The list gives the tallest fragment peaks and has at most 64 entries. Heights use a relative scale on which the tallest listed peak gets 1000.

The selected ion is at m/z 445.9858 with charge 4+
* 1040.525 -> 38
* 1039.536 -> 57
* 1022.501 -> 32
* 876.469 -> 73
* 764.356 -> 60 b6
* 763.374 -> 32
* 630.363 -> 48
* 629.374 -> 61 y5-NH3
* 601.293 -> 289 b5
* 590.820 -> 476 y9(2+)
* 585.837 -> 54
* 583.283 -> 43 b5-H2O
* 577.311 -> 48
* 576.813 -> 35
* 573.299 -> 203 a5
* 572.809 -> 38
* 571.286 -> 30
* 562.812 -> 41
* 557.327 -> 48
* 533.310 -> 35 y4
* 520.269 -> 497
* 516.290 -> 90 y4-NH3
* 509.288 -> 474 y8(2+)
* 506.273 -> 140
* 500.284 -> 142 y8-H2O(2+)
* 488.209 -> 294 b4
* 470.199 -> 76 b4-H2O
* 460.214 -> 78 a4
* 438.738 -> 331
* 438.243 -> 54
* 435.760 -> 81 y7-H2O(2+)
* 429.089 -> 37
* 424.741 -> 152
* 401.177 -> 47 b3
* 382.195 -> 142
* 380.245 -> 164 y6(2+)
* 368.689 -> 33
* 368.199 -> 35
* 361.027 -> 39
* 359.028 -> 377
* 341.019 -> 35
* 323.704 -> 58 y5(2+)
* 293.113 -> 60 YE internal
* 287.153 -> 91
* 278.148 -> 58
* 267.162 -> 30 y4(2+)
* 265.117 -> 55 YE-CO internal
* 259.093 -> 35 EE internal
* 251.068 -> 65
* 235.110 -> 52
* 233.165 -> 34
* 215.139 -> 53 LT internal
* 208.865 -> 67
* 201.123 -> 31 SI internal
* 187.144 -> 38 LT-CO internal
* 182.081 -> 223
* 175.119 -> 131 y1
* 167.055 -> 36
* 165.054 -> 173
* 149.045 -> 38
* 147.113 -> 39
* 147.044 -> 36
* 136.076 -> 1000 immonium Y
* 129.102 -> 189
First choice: ERDSIYEELLTTRR
Chance of being right: 99%
Other candidates: none
Elemental formula: C75H125N23O27 | Error: +1.4 ppm | Intensity explained: 54% | Bond coverage: 8 of 13 | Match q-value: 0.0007 | From protein: Rootletin-like coiled-coil domain-containing protein (pdam_00009995, A0A3M6V0K0) | Precursor neutral mass: 1779.914 Da

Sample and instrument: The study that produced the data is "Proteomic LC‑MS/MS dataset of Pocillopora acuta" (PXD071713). Species sampled: Pocillopora acuta. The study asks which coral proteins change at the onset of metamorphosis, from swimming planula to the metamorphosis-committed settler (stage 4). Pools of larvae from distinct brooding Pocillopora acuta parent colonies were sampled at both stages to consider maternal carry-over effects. The sample: material: whole larvae (pool of 10); time: planula larva. Proteins were cut into peptides with trypsin. Fragment spectra were generated by HCD and measured on Q Exactive HF.